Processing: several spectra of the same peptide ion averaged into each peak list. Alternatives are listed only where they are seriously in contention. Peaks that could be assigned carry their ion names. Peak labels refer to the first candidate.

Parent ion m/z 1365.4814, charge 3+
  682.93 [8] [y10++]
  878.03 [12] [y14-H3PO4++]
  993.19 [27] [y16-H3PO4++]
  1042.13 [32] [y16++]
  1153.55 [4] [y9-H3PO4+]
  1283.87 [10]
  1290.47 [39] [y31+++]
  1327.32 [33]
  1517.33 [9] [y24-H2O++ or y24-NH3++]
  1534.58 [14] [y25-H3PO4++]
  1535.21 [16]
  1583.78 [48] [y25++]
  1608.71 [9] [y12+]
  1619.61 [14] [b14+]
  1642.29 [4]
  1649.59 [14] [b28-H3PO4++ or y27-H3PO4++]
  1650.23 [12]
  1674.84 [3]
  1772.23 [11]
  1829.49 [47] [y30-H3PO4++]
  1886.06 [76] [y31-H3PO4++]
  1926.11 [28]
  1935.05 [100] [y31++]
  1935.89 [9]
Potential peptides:
  IILDEDDDDDDDDDDDYDDEDDEINRDS[Phospho]EEMYK	fairly confident
Formula: C159H229N38O85PS
Matched intensity: 78%
Stretches of unproven order: L3-D8, D15-Y17, D18-D21, D22-E23, I24-K33

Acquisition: The sample originates from Plasmodium falciparum. Method used for fragmentation: CID. Low-resolution MS/MS; allow 0.5 m/z on fragment masses.